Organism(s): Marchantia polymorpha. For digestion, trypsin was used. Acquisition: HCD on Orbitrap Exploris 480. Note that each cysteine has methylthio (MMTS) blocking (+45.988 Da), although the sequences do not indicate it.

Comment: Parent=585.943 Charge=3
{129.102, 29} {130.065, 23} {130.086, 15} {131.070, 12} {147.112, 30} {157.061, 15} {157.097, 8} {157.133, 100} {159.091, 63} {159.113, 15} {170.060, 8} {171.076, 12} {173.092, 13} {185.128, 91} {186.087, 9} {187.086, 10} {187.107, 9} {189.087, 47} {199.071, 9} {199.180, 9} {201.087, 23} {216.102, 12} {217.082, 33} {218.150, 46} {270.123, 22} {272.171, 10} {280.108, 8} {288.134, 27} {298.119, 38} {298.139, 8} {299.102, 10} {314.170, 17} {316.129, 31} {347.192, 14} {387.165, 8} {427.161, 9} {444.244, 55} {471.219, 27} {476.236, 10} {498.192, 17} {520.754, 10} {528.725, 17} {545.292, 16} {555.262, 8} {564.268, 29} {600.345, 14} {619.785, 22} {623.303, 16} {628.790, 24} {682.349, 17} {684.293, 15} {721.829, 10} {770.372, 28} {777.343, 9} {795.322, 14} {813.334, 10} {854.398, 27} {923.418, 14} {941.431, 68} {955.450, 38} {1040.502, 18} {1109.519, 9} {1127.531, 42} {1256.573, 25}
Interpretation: LAEWESVSGDHTPEAK
Confidence: very high
Not ruled out: none in contention
Formula: C76H114N20O28 | Matched intensity: 69% | Bonds covered: 13 of 15 | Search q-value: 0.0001 | Organism: Marchantia polymorpha | Precursor neutral mass: 1754.807 Da
Annotated peaks: 129.10 y1-H2O | 130.09 y1-NH3 | 147.11 y1 | 157.13 a2 | 159.09 W immonium | 159.11 int(SV-CO) | 173.09 int(AE-CO) | 185.13 b2 | 187.11 int(SV) | 201.09 int(AE) | 218.15 y2 | 288.13 int(EW-CO) | 298.12 int(EW-H2O) | 298.14 int(PEA) | 314.17 b3 | 316.13 int(EW) | 347.19 y3 | 387.17 int(AEW) | 444.24 y4 | 471.22 y9²⁺ | 520.75 y10²⁺ | 545.29 y5 | 555.26 y11-H2O²⁺ | 564.27 y11²⁺ | 619.79 y12-H2O²⁺ | 628.79 y12²⁺ | 682.35 y6 | 721.83 y13²⁺ | 777.34 y14-H2O²⁺ | 854.40 y8 | 923.42 y9-H2O | 941.43 y9 | 1040.50 y10 | 1109.52 y11-H2O | 1127.53 y11 | 1256.57 y12
Likely interfering peptide: SEGQFFEAEK, 2+, precursor 586.26. Ions: 217.08 b2 | 476.24 y4 | 623.30 y5 | 770.37 y6 | 955.45 y8